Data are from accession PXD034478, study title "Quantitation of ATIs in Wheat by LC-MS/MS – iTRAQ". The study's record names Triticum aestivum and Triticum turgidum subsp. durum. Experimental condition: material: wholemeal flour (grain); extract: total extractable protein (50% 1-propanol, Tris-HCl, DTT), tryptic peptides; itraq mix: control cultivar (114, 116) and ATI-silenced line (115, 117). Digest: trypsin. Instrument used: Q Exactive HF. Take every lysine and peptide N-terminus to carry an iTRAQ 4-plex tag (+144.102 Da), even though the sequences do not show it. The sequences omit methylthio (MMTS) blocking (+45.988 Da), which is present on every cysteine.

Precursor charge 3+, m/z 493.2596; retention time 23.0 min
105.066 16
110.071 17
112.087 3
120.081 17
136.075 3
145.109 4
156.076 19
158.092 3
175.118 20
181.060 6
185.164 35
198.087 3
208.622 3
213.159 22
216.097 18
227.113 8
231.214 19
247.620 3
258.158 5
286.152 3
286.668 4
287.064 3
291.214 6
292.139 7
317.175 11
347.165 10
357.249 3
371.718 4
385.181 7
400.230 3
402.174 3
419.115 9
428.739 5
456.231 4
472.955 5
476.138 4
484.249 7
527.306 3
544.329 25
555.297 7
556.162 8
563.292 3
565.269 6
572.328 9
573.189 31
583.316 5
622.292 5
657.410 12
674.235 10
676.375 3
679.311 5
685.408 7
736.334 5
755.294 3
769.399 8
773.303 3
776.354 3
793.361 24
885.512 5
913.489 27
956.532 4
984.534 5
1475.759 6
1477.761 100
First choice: DRGVLGGGGAFGDR (confident, 99%)
PTMs: only the fixed ones; Elemental formula: C59[13C]3H100N21[15N]O20; Calculated mass: 1476.7555 Da; Precursor mass error: +1.0 ppm; Cleavages seen: 10 of 13; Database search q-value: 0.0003
Explained peaks:
112.087,immonium R-NH3
120.081,immonium F
145.109,intact tag
158.092,y1-NH3
175.118,y1
208.622,b2^2
247.620,y4^2
286.668,b4^2
347.165,y3
371.718,b6^2
400.230,b7^2
428.739,b8^2
456.231,b3-NH3
484.249,b10-NH3^2
544.329,a4
555.297,b4-NH3
565.269,y5
572.328,b4
622.292,y6
657.410,a5
679.311,y7
685.408,b5
736.334,y8
793.361,y9
913.489,b9
956.532,a10
984.534,b10
1477.761,parent